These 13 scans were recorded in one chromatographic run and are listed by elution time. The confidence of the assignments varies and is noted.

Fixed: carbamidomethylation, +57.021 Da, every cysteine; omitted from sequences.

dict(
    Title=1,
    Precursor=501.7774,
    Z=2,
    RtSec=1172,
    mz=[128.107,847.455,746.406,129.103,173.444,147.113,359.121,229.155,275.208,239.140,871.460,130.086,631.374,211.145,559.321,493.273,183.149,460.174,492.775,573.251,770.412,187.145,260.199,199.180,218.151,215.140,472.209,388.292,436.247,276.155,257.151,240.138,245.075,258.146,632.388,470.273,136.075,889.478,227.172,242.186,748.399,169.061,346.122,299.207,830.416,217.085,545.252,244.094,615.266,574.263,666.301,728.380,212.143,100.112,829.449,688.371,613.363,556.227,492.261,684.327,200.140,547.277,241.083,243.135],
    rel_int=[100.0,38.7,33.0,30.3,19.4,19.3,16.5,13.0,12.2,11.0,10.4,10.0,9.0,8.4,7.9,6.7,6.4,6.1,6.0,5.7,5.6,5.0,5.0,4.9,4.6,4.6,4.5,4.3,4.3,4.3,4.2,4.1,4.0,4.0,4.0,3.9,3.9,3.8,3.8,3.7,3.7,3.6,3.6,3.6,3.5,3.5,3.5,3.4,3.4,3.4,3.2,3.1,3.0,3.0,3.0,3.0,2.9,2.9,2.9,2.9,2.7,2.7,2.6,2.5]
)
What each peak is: 128.107: a1+; 129.103: y1-H2O+; 130.086: y1-NH3+; 147.113: y1+; 229.155: a2+; 239.140: b2-H2O+; 242.186: LK internal; 244.094: EN internal; 245.075: DE internal; 257.151: b2+; 275.208: y2+; 359.121: DEN internal; 388.292: y3+; 492.775: parent-H2O++; 493.273: parent-H2O++ M+1; 613.363: y5-H2O+; 615.266: b5+; 631.374: y5+; 746.406: y6+; 829.449: y7-H2O+; 847.455: y7+
ID: [Acetyl]-ITDENLKK - highly likely
Share of listed intensity explained: 63%
Backbone bonds with an ion: 6 of 7
Neutral mass: 1001.540 Da
Residues whose order the peaks leave open: E4-N5

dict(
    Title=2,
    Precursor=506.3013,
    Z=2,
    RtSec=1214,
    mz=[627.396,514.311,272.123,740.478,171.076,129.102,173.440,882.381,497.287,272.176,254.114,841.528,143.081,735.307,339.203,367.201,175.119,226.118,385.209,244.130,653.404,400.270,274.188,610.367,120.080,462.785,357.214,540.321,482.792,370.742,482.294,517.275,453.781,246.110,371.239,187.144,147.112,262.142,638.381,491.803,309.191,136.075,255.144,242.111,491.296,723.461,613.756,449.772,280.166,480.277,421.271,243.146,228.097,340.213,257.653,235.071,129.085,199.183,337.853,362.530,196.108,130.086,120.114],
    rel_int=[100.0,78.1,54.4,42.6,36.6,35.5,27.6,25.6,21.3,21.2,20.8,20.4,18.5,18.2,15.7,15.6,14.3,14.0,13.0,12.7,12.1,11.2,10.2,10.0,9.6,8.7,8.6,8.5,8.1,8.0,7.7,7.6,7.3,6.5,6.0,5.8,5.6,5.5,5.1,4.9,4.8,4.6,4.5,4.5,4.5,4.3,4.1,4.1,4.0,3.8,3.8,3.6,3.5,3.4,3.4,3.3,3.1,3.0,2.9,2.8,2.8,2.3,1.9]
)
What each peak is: 143.081: a2+; 171.076: b2+; 175.119: y1+; 243.146: NK internal; 244.130: a3+; 254.114: b3-H2O+; 255.144: y2-NH3+; 272.123: b3+; 272.176: y2+; 357.214: a4+; 367.201: b4-H2O+; 370.742: y6++; 385.209: b4+; 400.270: y3+; 421.271: y7++; 449.772: y8++; 480.277: b5-H2O+; 497.287: parent-H2O++; 514.311: y4+; 610.367: y5-NH3+; 627.396: y5+; 723.461: y6-NH3+; 740.478: y6+; 841.528: y7+
ID: [Delta:H(2)C(2)]-SGTLLNKPR - highly likely
Share of listed intensity explained: 63%
Backbone bonds with an ion: 8 of 8
Neutral mass: 1010.588 Da
Residues whose order the peaks leave open: none

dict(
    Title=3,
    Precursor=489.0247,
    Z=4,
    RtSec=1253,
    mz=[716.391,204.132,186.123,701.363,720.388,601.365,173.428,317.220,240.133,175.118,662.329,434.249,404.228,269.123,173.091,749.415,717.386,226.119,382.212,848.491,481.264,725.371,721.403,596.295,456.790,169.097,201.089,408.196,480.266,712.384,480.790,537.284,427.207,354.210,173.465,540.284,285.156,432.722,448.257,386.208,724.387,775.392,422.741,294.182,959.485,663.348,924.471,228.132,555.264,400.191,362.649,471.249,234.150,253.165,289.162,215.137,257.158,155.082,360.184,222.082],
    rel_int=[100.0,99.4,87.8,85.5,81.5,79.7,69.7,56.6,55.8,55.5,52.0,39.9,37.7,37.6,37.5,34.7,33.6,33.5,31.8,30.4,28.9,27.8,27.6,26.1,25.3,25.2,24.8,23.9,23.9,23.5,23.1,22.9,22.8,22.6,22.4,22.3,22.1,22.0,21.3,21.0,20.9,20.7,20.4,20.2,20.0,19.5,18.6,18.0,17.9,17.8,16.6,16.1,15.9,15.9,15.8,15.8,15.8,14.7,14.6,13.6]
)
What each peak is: 169.097: b2-NH3+; 186.123: b2+; 204.132: y2+; 240.133: b3-NH3+; 257.158: b3+; 269.123: PGN internal; 285.156: GNI internal; 317.220: y3+; 386.208: b4+; 422.741: y8++; 448.257: b9++; 471.249: y9-H2O++; 480.266: y9++; 601.365: y6+; 663.348: y13-NH3++; 716.391: y7+; 720.388: y14++
ID: GKAEKPGNIVDKN[Deamidated]GNILGK - almost certain
Share of listed intensity explained: 40%
Backbone bonds with an ion: 11 of 18
Neutral mass: 1952.070 Da
Residues whose order the peaks leave open: G1-K2, P6-I9, G14-I16, G18-K19

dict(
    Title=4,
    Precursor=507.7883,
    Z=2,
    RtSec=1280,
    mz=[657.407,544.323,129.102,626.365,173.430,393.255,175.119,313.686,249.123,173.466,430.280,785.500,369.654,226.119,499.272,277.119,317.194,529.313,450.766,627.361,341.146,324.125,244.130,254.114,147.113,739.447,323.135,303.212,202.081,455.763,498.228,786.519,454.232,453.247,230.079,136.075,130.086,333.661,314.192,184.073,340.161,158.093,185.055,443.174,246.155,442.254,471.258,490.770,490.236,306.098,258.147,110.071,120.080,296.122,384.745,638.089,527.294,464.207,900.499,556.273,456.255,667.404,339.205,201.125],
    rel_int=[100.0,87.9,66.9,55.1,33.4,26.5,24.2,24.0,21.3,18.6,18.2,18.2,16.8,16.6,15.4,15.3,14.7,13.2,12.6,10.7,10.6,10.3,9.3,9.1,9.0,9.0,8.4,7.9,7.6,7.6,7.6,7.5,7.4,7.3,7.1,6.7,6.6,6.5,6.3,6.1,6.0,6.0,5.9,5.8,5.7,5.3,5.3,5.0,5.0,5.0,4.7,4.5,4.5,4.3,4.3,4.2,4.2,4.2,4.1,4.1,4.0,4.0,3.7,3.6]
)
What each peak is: 158.093: y1-NH3+; 175.119: y1+; 202.081: a2+; 230.079: b2+; 244.130: DK internal; 246.155: y2+; 317.194: y3+; 340.161: b3-H2O+; 341.146: b3-NH3+; 384.745: y7-NH3++; 393.255: y7++; 430.280: y4+; 442.254: y8-NH3++; 450.766: y8++; 453.247: b4-H2O+; 454.232: b4-NH3+; 471.258: b4+; 499.272: parent-NH3++; 527.294: y5-NH3+; 544.323: y5+; 657.407: y6+; 785.500: y7+
ID: NDKLNLAAR - almost certain
Share of listed intensity explained: 46%
Backbone bonds with an ion: 8 of 8
Neutral mass: 1013.562 Da
Residues whose order the peaks leave open: none

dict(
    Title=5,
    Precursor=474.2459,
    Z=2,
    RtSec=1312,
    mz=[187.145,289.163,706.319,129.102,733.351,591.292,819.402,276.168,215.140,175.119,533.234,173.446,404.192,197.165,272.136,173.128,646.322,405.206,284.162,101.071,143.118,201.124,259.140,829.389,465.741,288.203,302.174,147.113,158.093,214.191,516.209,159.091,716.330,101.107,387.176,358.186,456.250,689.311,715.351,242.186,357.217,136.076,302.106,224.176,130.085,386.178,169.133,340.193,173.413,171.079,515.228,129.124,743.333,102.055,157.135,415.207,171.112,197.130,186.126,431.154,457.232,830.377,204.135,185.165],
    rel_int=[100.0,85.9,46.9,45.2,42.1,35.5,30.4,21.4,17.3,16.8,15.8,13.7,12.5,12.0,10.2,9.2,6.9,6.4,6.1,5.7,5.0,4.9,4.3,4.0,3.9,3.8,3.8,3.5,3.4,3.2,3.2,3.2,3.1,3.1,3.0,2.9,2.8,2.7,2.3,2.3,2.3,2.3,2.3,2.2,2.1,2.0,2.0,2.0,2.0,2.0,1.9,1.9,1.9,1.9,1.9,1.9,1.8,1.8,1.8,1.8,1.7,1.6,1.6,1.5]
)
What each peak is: 102.055: immonium E; 158.093: y1-NH3+; 173.128: LS-CO internal; 175.119: y1+; 187.145: a2+; 197.130: b2-H2O+; 201.124: LS internal; 215.140: b2+; 272.136: y2-NH3+; 284.162: b3-H2O+; 289.163: y2+; 302.174: b3+; 386.178: y3-H2O+; 404.192: y3+; 415.207: y7-NH3++; 515.228: y4-H2O+; 516.209: y4-NH3+; 533.234: y4+; 646.322: y5+; 716.330: y6-NH3+; 733.351: y6+
ID: TLSIEN[Deamidated]NR - almost certain
Share of listed intensity explained: 54%
Backbone bonds with an ion: 6 of 7
Neutral mass: 946.477 Da
Residues whose order the peaks leave open: T1-L2

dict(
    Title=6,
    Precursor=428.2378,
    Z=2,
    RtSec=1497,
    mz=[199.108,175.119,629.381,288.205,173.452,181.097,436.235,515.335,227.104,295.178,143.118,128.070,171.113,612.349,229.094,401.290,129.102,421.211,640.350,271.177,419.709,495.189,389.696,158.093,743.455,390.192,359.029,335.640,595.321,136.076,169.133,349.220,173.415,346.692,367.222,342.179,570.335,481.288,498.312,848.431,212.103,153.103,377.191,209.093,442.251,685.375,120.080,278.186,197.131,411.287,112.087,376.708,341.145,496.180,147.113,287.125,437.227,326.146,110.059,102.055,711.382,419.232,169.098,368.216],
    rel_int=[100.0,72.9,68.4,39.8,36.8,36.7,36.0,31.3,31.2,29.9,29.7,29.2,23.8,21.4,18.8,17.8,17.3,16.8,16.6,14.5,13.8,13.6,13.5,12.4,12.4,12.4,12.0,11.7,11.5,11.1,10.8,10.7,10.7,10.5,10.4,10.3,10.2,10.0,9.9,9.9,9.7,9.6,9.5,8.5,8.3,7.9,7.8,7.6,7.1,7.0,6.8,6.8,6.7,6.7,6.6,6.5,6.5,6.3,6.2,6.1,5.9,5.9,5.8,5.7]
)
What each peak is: 102.055: immonium E; 112.087: immonium R-NH3; 128.070: a1+; 158.093: y1-NH3+; 175.119: y1+; 199.108: a2+; 209.093: b2-H2O+; 227.104: b2+; 229.094: NN internal; 271.177: y2-NH3+; 288.205: y2+; 341.145: b3+; 342.179: NNI internal; 401.290: y3+; 419.232: parent-H2O++; 498.312: y4-NH3+; 515.335: y4+; 612.349: y5-NH3+; 629.381: y5+
ID: [Delta:H(2)C(2)]-EANNILR - highly likely
Share of listed intensity explained: 47%
Backbone bonds with an ion: 5 of 6
Neutral mass: 854.461 Da
Residues whose order the peaks leave open: E1-A2

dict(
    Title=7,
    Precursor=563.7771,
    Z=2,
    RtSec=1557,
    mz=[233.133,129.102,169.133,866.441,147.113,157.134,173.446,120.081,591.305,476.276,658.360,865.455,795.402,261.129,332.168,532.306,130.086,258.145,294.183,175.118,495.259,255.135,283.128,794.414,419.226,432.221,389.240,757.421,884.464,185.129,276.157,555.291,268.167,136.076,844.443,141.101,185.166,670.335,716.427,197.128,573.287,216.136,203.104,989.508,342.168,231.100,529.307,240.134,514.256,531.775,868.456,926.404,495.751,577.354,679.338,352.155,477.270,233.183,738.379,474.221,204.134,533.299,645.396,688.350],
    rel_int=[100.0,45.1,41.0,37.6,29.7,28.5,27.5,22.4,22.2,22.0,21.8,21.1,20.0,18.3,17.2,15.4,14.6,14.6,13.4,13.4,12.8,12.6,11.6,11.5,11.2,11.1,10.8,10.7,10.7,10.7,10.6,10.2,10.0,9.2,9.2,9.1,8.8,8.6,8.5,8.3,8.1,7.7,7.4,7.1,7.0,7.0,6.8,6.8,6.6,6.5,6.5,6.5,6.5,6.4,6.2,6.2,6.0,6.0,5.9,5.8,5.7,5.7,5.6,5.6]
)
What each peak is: 120.081: immonium F; 129.102: y1-H2O+; 130.086: y1-NH3+; 147.113: y1+; 197.128: b2-CH4SO+; 233.133: a2+; 258.145: y2-H2O+; 261.129: b2+; 268.167: b3-CH4SO+; 276.157: y2+; 332.168: b3+; 389.240: y3+; 476.276: y4+; 573.287: y5-H2O+; 591.305: y5+; 738.379: y6+; 795.402: y7+; 866.441: y8+
ID: M[Oxidation]IAGFN[Deamidated]SIEK - almost certain
Share of listed intensity explained: 46%
Backbone bonds with an ion: 8 of 9
Neutral mass: 1125.540 Da
Residues whose order the peaks leave open: M1-I2

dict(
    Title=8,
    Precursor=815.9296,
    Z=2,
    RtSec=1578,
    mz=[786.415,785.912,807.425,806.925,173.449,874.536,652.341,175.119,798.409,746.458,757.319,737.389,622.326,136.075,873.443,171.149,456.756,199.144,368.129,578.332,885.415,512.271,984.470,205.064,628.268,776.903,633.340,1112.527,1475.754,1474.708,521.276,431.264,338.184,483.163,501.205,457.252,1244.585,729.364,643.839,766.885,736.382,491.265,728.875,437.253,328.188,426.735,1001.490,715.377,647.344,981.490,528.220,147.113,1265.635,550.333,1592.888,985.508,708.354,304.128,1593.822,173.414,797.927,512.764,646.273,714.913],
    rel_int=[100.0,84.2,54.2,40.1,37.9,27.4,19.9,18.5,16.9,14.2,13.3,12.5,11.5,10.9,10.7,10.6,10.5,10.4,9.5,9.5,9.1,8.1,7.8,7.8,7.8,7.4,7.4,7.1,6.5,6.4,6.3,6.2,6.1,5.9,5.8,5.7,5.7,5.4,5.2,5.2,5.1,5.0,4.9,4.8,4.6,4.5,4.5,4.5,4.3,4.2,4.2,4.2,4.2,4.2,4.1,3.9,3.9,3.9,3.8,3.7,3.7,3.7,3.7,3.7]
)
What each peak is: none made
ID: unassigned
Neutral mass: 1629.845 Da

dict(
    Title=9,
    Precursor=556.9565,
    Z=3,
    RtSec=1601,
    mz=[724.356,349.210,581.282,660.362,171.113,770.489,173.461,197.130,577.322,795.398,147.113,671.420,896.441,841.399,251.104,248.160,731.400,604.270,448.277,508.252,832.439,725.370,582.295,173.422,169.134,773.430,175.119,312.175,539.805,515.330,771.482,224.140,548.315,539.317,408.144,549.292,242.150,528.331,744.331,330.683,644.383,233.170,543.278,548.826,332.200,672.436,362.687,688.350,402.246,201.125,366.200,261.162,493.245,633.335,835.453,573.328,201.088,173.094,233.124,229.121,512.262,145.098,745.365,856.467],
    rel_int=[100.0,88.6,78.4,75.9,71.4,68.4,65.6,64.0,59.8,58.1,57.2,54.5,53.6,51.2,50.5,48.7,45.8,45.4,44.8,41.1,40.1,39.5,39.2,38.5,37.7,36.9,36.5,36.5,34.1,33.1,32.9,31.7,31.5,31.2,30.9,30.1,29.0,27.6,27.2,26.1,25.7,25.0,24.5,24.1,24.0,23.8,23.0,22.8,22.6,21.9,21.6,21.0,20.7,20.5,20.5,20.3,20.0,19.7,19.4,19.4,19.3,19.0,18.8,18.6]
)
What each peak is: 147.113: y1+; 224.140: b2-H2O+; 242.150: b2+; 248.160: y2+; 330.683: y6-CH4SO++; 332.200: LFA internal; 349.210: y3+; 362.687: y6++; 448.277: y4+; 577.322: y5+; 644.383: b6+; 660.362: y6-CH4SO+; 724.356: y6+; 731.400: y7-CH4SO+; 773.430: b7+; 795.398: y7+; 832.439: y8-CH4SO+; 856.467: b8-H2O+; 896.441: y8+
ID: [Acetyl]-AKLFAAETAM[Oxidation]EVTTK - about even; else AK[Acetyl]LFAAETAM[Oxidation]EVTTK - less likely
Neutral mass: 1667.848 Da

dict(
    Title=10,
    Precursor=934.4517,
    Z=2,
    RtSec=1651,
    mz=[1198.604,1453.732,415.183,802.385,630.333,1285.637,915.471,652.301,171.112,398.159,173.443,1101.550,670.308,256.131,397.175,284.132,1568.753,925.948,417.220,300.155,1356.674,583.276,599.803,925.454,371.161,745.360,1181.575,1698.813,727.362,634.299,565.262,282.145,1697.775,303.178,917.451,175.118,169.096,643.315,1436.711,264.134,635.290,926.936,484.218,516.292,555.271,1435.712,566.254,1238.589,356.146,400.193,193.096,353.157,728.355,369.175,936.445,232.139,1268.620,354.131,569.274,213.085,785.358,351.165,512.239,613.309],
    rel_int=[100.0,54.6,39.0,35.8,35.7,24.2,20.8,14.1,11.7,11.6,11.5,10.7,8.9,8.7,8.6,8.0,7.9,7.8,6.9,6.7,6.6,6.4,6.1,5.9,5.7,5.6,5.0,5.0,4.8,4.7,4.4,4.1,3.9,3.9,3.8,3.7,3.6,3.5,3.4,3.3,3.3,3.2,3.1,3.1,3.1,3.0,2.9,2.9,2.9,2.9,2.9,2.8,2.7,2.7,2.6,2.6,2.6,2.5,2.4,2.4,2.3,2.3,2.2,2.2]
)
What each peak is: 171.112: b1+; 175.118: y1+; 232.139: y2+; 256.131: PAS internal; 282.145: b2-H2O+; 300.155: b2+; 303.178: y3+; 397.175: b3-H2O+; 398.159: b3-NH3+; 400.193: y4-NH3+; 415.183: b3+; 417.220: y4+; 512.239: b4+; 516.292: y5+; 565.262: b5-H2O+; 566.254: b5-NH3+; 569.274: PWLGD internal; 583.276: b5+; 599.803: y11++; 613.309: y6-NH3+; 630.333: y6+; 643.315: y12++; 652.301: b6-H2O+; 670.308: b6+; 727.362: y14++; 745.360: y7+; 785.358: y8-NH3+; 802.385: y8+; 915.471: y9+; 925.454: parent-H2O++; 925.948: parent-NH3++; 1101.550: y10+; 1181.575: y11-NH3+; 1198.604: y11+; 1238.589: b11+; 1268.620: y12-NH3+; 1285.637: y12+; 1356.674: y13+; 1435.712: y14-H2O+; 1436.711: y14-NH3+; 1453.732: y14+; 1568.753: y15+; 1697.775: y16+
ID: [Acetyl]-KEDPASPWLGDNVNAGR - highly likely
Share of listed intensity explained: 86%
Backbone bonds with an ion: 16 of 16
Neutral mass: 1866.889 Da
Residues whose order the peaks leave open: none

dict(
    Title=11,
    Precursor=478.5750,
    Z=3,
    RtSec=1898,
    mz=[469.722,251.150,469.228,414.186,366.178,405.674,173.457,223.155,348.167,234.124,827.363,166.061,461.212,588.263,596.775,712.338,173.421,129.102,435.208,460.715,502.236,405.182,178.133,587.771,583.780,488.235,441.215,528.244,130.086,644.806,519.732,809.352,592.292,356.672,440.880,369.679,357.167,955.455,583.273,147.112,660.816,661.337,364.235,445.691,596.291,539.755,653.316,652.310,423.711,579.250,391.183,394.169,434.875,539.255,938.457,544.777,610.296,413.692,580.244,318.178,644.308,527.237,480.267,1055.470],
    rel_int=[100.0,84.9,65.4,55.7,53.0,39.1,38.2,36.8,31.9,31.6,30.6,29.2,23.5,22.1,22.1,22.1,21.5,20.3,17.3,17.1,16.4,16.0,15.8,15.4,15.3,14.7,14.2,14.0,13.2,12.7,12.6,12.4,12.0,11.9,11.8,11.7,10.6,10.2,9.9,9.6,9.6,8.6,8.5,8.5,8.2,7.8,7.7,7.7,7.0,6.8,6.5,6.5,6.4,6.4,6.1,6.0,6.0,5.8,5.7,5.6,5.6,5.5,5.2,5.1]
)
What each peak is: 129.102: y1-H2O+; 130.086: y1-NH3+; 147.112: y1+; 223.155: a2+; 251.150: b2+; 318.178: y3+; 364.235: b3+; 366.178: HLD internal; 394.169: LE[Cation:Ca]I internal; 440.880: y11+++; 441.215: y11+++ M+1; 469.228: y8-H2O++; 469.722: y8-NH3++; 502.236: b8++; 527.237: y9-NH3++; 580.244: y5-H2O+; 583.780: y10-NH3++; 592.292: y10++; 644.308: b11++; 652.310: y11-NH3++; 660.816: y11++; 955.455: y8+
ID: LHLDPFLEIGNK + a calcium ion in place of two protons (+37.947 Da) (site open) - highly likely
Neutral mass: 1432.703 Da

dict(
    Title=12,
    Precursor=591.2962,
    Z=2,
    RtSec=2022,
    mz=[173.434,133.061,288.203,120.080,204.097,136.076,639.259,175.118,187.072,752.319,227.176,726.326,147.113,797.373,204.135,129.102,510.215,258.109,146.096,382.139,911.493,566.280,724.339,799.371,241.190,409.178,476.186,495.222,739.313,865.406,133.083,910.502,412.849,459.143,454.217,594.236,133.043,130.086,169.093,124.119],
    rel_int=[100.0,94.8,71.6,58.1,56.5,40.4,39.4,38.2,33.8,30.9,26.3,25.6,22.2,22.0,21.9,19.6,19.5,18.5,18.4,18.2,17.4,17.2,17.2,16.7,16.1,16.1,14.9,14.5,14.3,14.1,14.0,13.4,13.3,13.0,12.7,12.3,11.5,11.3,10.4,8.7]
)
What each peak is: 133.061: y1+; 136.076: immonium Y; 187.072: y2-NH3+; 204.097: y2+; 382.139: b2+; 752.319: b5+; 865.406: b6+
ID: YW[Dioxidation]QEILIAN - highly likely
Share of listed intensity explained: 27%
Backbone bonds with an ion: 5 of 8
Neutral mass: 1180.578 Da
Residues whose order the peaks leave open: Y1-W2, Q3-I5

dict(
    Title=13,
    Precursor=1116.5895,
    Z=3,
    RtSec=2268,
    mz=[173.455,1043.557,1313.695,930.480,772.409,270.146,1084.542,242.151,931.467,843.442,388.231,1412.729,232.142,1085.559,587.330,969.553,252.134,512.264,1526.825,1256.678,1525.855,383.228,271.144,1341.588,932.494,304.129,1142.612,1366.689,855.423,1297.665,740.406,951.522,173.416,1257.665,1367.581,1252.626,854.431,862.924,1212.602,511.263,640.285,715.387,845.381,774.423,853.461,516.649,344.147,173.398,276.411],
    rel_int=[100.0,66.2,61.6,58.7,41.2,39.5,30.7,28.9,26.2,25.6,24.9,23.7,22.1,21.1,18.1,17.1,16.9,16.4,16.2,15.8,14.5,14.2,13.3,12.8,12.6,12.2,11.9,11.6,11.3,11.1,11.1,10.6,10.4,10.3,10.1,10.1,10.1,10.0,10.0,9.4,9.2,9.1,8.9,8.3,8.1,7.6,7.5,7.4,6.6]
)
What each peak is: 232.142: y2+; 242.151: a2+; 252.134: b2-H2O+; 270.146: b2+; 344.147: DEV internal; 383.228: b3+; 388.231: y4+; 512.264: b4+; 587.330: y6+; 715.387: y7+; 772.409: y8+; 843.442: y9+; 930.480: y10+; 951.522: b8-H2O+; 1043.557: y11+; 1084.542: b9+; 1142.612: y12+; 1252.626: b11+; 1256.678: y13+; 1313.695: y14+; 1366.689: b12+; 1525.855: y16+
ID: [Acetyl]-NILEETKVDPANIDEVIVGNVLSAGQAQGVGR - highly likely
Share of listed intensity explained: 57%
Backbone bonds with an ion: 18 of 31
Neutral mass: 3346.747 Da
Residues whose order the peaks leave open: N1-I2, E5-D9, P10-A11, I13-V16, I17-V18, A27-Q28, G29-V30, G31-R32

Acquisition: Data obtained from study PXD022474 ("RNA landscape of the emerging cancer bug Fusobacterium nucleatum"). Sample organism: Fusobacterium nucleatum subsp. nucleatum ATCC 23726. Protein digestion was performed with trypsin. Data were collected with HCD fragmentation on Orbitrap Fusion.